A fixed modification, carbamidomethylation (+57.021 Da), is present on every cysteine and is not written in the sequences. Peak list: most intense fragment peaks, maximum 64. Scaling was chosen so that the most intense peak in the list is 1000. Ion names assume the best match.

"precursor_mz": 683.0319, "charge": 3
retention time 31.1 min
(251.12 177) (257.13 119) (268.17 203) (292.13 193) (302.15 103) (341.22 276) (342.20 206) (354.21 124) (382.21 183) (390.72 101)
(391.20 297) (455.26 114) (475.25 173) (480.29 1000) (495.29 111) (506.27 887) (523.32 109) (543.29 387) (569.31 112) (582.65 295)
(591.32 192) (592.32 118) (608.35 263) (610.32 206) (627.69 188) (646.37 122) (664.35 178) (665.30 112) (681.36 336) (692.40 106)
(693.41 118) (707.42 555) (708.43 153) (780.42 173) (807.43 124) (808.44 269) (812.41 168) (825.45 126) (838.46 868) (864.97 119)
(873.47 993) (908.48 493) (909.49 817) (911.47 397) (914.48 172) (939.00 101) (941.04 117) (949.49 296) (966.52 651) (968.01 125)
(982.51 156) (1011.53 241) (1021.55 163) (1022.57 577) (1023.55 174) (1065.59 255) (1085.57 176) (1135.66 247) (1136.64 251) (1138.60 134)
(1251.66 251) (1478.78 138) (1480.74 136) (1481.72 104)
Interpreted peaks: y4 (480.29); y5 +Q (608.35); y6 +V (707.42); y6++ (354.21); y7 +M (838.46); y8 +Q (966.52); y9 +V (1065.59); y10 +A (1136.64); y11 +D (1251.66); y13 +NL (1478.78); y16++ +PAV (873.47); y16+++ (582.65); y17++ +M (939.00); b3 +LGM (302.15); b6 +PAV (569.31); b9 +NLD (911.47); b10 +A (982.51); y5-NH3 (591.32); y8-NH3 (949.49); y8-NH3++ (475.25); y14-H2O++ (780.42); y16-NH3++ (864.97); internal PAV (268.17); internal PAVN (382.21); internal PAVNL (495.29); internal PAVNLD (610.32)
Best candidate: LGMPAVNLDAVQMVQPHVK
Certainty: 0.99
PTMs: none; Monoisotopic mass: 2046.0754 Da; Intensity explained: 49%; Protein: General secretion pathway protein E, N-terminal domain protein (MXAN_4667, Q1D3E0); Protein's organism: Myxococcus xanthus; Neutral mass: 2046.074 Da; Termini: one end was not made by the enzyme; Order taken from the database: L1-G2, P4-V6, N7-L8, P16-K19

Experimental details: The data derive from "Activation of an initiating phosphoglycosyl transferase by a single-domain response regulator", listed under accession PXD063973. The biological source of the sample is Myxococcus xanthus DK 1622. The enzyme used for digestion was trypsin. Note that the data were acquired on Orbitrap Exploris 480 with HCD fragmentation.